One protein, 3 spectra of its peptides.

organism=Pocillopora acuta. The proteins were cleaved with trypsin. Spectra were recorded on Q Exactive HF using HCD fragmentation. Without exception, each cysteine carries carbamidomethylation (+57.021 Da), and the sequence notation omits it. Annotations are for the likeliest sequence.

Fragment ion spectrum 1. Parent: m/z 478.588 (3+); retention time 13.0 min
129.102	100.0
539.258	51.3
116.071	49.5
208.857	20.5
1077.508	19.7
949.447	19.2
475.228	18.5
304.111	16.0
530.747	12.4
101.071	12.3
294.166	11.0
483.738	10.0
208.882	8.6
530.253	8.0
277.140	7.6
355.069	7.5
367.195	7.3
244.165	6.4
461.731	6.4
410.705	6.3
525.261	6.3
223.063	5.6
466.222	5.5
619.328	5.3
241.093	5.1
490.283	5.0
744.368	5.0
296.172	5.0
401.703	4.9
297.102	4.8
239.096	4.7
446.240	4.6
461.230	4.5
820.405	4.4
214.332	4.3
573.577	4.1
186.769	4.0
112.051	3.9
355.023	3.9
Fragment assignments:
| m/z | ion |
|---|---|
| 116.071 | y1 +P |
| 244.165 | y2 +K |
| 294.166 | b2 +HR |
| 490.283 | b4 +PV |
| 619.328 | b5 +E |
| 367.195 | b6^2 +N |
| 820.405 | b7 +S |
| 410.705 | b7^2 |
| 949.447 | b8 +E |
| 475.228 | b8^2 |
| 1077.508 | b9 +Q |
| 539.258 | b9^2 |
| 277.140 | b2-NH3 |
| 401.703 | b7-H2O^2 |
| 466.222 | b8-H2O^2 |
| 530.253 | b9-H2O^2 |
| 530.747 | b9-NH3^2 |
| 101.071 | imm Q |
Suggested sequence: HRPVENSEQIKP
Estimated confidence: 99%

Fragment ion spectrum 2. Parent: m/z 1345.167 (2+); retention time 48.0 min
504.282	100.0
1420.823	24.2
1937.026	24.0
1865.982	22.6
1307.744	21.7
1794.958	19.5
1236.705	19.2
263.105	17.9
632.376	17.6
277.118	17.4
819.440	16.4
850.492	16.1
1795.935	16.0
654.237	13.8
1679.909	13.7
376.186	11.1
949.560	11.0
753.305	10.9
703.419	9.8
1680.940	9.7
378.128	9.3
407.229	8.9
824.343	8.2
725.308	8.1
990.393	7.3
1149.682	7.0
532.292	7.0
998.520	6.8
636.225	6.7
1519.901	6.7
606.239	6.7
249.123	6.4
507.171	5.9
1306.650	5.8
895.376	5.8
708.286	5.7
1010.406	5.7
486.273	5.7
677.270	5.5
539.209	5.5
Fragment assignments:
| m/z | ion |
|---|---|
| 407.229 | y3 +PYK |
| 504.282 | y4 +P |
| 632.376 | y5 +K |
| 703.419 | y6 +A |
| 850.492 | y7 +F |
| 949.560 | y8 +V |
| 1149.682 | y10 +TV |
| 1236.705 | y11 +S |
| 1307.744 | y12 +A |
| 1420.823 | y13 +L |
| 1519.901 | y14 +V |
| 1679.909 | y15 +C |
| 1794.958 | y16 +D |
| 1865.982 | y17 +A |
| 1937.026 | y18 +A |
| 277.118 | b2 +FE |
| 539.209 | b4 +FD |
| 654.237 | b5 +D |
| 753.305 | b6 +V |
| 824.343 | b7 +A |
| 895.376 | b8 +A |
| 1010.406 | b9 +D |
| 486.273 | y4-H2O |
| 636.225 | b5-H2O |
| 249.123 | a2 |
| 263.105 | int FD |
| 378.128 | int FDD |
| 507.171 | int EFDD |
Suggested sequence: FEFDDVAADCVLASTVVFAKPPYK
Estimated confidence: 99%

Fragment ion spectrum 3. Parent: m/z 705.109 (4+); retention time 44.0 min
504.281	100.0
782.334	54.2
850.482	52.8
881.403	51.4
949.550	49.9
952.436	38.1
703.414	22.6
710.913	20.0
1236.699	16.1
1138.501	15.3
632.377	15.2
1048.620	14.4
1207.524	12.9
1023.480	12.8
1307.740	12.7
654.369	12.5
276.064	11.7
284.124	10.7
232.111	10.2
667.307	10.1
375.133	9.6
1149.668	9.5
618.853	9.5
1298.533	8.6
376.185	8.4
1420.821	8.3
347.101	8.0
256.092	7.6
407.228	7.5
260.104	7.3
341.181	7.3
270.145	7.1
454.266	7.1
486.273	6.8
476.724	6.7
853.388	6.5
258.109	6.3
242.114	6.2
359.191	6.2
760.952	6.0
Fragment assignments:
| m/z | ion |
|---|---|
| 407.228 | y3 +PYK |
| 504.281 | y4 +P |
| 632.377 | y5 +K |
| 703.414 | y6 +A |
| 850.482 | y7 +F |
| 949.550 | y8 +V |
| 1048.620 | y9 +V |
| 1149.668 | y10 +T |
| 1236.699 | y11 +S |
| 618.853 | y11^2 |
| 1307.740 | y12 +A |
| 654.369 | y12^2 |
| 1420.821 | y13 +L |
| 710.913 | y13^2 |
| 667.307 | b5 |
| 782.334 | b6 +D |
| 881.403 | b7 +V |
| 952.436 | b8 +A |
| 476.724 | b8^2 |
| 1023.480 | b9 +A |
| 1138.501 | b10 +D |
| 1298.533 | b11 +C |
| 486.273 | y4-H2O |
| 232.111 | int CV-CO |
| 258.109 | int AAD |
| 260.104 | int CV |
| 276.064 | int DC |
| 347.101 | int ADC |
| 359.191 | int ASTV |
| 375.133 | int DCV |
Suggested sequence: KFEFDDVAADCVLASTVVFAKPPYK
Estimated confidence: 99%

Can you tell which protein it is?
Uncharacterized protein (pdam_00002946, A0A3M6U8U5, Pocillopora damicornis).

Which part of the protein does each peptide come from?
KFEFDDVAADCVLASTVVFAKPPYK (91-115), FEFDDVAADCVLASTVVFAKPPYK (92-115), HRPVENSEQIKP (166-177).

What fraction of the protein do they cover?
Sequence coverage: 37/177 residues, 21%.